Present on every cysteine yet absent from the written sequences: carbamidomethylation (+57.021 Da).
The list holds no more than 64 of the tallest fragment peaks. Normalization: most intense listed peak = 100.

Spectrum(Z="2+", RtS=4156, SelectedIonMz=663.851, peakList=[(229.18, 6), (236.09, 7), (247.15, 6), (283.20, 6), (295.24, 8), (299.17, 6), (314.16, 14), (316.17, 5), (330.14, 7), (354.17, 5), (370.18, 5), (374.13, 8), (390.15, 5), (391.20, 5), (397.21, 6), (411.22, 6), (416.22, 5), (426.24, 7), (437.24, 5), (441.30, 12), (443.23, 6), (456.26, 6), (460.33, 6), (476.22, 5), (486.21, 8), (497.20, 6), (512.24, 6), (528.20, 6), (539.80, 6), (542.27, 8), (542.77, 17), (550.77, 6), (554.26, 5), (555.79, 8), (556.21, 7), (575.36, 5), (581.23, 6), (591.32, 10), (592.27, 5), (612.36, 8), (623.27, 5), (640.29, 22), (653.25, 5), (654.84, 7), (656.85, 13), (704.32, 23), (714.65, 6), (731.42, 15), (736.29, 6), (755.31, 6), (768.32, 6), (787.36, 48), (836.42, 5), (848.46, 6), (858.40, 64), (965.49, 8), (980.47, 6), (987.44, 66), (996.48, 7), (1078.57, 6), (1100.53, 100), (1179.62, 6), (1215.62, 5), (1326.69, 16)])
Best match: LILEAFQDYKS 0.99
Formula: C62H95N13O19; Calculated mass: 1325.6867 Da; Explained intensity: 48%; Backbone bonds with an ion: 7 of 10
Assignments: 397.21 y3; 512.24 y4; 550.77 y9++; 623.27 y5-NH3; 640.29 y5; 654.84 prec-H2O++; 787.36 y6; 858.40 y7; 987.44 y8; 1100.53 y9; 1326.69 prec

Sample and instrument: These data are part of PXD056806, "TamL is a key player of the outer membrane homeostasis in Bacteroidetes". Biological source: Flavobacterium johnsoniae. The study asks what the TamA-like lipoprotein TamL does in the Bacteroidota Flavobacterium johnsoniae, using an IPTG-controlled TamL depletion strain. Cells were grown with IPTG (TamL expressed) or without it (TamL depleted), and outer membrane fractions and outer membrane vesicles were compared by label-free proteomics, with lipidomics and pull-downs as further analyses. The protein sample was treated with trypsin for digestion. What were the spectra measured on? timsTOF Pro.